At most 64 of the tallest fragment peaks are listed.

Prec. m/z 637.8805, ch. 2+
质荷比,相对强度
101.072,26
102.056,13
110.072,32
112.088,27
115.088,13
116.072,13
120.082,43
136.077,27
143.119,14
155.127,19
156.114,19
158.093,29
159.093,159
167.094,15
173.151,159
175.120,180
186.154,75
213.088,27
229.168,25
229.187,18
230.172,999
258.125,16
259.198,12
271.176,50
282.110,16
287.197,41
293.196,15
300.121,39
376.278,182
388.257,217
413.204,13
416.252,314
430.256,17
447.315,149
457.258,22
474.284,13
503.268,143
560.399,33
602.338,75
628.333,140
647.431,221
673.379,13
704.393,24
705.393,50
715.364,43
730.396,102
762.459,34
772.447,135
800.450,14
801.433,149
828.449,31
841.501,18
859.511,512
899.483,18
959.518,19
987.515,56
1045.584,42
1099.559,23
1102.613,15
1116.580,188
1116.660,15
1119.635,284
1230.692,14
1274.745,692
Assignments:
- 159.093: immonium W
- 230.172: cleaved tag
- 282.110: int(PDS-18)
- 300.121: int(PDS)
- 376.278: y1
- 388.257: a1
- 413.204: int(PDSI)
- 416.252: b1
- 430.256: y6^2
- 447.315: y2
- 560.399: y3
- 628.333: b3
- 647.431: y4
- 715.364: b4
- 762.459: y5
- 800.450: a5
- 828.449: b5
- 841.501: y6-18
- 859.511: y6
- 899.483: b6
Putative IDs:
1. (tmt)-WPDSIAK(tmt) (99%)
Modifications: a TMT 6/10/11-plex tag on the N-terminus and a TMT 6/10/11-plex tag on K7
Formula: C54[13C]8H97N11[15N]2O15
Calculated monoisotopic mass: 1273.7436 Da
Explained intensity: 52%
Backbone bonds with an ion: 6 of 6
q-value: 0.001
Measured neutral mass: 1273.746 Da
Residues whose order the peaks leave open: none

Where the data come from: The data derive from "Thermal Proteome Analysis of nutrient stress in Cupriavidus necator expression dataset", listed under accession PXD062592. Organism(s): Cupriavidus necator H16. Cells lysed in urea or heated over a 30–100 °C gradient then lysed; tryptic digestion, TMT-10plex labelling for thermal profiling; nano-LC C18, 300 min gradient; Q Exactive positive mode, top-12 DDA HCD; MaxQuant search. Recorded for this sample: strain: H16; material: cells. Digestion enzyme: trypsin. Data were collected on Q Exactive. Note that fragments of known charge are reported as if singly charged.